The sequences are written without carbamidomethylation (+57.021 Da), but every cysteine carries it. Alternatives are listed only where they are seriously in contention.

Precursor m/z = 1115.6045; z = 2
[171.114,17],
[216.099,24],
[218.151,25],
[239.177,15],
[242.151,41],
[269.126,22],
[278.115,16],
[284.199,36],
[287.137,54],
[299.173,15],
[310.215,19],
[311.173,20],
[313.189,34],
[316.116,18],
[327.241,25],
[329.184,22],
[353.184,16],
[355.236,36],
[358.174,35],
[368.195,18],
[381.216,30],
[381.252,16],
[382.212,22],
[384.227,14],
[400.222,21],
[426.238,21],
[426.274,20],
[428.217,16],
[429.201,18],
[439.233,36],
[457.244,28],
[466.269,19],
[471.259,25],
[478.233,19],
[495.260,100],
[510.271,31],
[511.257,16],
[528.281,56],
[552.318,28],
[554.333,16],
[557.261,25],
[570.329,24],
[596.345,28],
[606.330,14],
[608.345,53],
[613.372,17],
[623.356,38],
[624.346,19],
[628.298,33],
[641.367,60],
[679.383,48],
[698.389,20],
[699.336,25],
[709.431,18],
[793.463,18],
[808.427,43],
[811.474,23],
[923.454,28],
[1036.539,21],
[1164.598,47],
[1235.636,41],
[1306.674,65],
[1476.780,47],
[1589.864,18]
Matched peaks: 171.114 b_2; 216.099 int. SQ; 218.151 y_2; 242.151 int. GIA; 269.126 int. ASQ-18; 278.115 int. NY; 284.199 b_3; 287.137 int. ASQ; 299.173 int. AIN; 313.189 int. QAL; 316.116 int. DEA; 327.241 a_4; 329.184 int. GIAS; 355.236 b_4; 358.174 int. ASQA; 381.216 y_3; 400.222 int. IASQ; 428.217 int. EAIN; 429.201 int. ALDE; 478.233 y_4-17; 495.260 y_4; 552.318 b_6-18; 570.329 b_6; 608.345 y_5; 613.372 a_7; 623.356 b_7-18; 624.346 b_7-17; 641.367 b_7; 679.383 y_6; 793.463 b_9-18; 808.427 y_7; 811.474 b_9; 923.454 y_8; 1036.539 y_9; 1164.598 y_11; 1235.636 y_12; 1306.674 y_13; 1476.780 y_15; 1589.864 y_16
Call: IGIASQALGIAAGALDEAINYAK
Estimated probability: 99%
Mods: none
Calculated mass: 2229.2005 Da
Cleavages seen: 18 of 22
Protein: Acyl-CoA dehydrogenase, C-terminal domain protein (bcd2, D5RDU9)
Species: Fusobacterium nucleatum
Residues whose order the peaks leave open: I1-G2, S5-Q6, G13-A14, A22-K23

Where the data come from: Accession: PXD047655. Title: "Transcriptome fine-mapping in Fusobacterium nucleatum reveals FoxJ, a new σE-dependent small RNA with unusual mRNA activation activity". The sample was obtained from Fusobacterium nucleatum subsp. nucleatum ATCC 23726. Conditions of this sample: strain: ATCC 23726; material: cells; genome: NZ_CP028109.1. For digestion, trypsin was used. Acquired on Orbitrap Fusion with HCD.